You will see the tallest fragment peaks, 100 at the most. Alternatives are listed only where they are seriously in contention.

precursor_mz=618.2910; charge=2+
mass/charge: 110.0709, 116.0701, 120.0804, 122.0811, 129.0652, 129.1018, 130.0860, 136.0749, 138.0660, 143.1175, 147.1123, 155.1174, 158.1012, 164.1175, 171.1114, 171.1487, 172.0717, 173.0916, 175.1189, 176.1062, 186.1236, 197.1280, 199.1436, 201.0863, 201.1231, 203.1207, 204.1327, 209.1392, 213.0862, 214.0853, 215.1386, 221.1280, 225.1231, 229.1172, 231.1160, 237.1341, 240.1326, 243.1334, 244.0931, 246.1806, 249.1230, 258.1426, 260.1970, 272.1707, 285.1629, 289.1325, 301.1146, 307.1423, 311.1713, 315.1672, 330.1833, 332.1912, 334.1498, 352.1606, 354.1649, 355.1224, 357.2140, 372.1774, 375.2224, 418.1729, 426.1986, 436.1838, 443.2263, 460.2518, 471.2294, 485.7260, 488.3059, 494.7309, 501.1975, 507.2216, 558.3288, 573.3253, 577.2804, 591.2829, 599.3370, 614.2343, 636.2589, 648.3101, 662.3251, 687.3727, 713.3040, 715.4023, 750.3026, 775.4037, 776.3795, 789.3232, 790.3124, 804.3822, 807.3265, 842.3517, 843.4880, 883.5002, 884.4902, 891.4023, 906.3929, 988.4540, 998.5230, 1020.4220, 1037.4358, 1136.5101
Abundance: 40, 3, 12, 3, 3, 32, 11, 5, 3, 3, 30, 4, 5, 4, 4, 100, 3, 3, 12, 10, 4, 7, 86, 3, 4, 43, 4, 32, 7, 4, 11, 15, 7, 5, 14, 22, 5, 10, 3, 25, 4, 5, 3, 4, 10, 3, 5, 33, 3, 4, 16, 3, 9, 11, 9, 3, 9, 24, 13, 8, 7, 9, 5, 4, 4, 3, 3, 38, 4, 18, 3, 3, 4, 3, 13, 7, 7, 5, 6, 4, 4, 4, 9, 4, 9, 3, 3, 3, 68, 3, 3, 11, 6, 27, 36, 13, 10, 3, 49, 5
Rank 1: VVMVGNEAEC[Carbamidomethyl]K
ID confidence: confident
Modifications: carbamidomethylation on C10; Molecular formula: C50H86N14O18S2; Precursor error: -0.9 ppm; Bonds covered: 10 of 10; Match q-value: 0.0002; Precursor neutral mass: 1234.567 Da
Explained peaks: 171.15 -> a2, 199.14 -> b2, 807.33 -> y7, 1037.44 -> y9, 203.12 -> int VM-28, 906.39 -> y8, 307.14 -> y2, 129.10 -> y1-18, 147.11 -> y1, 507.22 -> y4, 330.18 -> b3, 231.12 -> int VM, 130.09 -> y1-17, 436.18 -> y3, 750.30 -> y6, 418.17 -> y3-18, 636.26 -> y5, 301.11 -> int GNE, 1136.51 -> y10, 173.09 -> int EA-28, 289.13 -> y2-18, 789.32 -> y7-18, 201.09 -> int EA, 172.07 -> int GN, 244.09 -> int NE

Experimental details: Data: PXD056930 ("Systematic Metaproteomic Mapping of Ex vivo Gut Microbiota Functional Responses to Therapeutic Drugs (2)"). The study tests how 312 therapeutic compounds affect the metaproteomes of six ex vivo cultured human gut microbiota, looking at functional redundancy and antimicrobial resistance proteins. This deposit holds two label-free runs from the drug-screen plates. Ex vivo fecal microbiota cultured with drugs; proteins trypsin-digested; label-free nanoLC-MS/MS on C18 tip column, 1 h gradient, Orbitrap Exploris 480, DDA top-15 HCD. Sample conditions: organism: human gut metagenome; material: feces (ex vivo cultured gut microbiota). Enzyme: trypsin. The peptide ions were fragmented by HCD; the mass spectrometer was Orbitrap Exploris 480.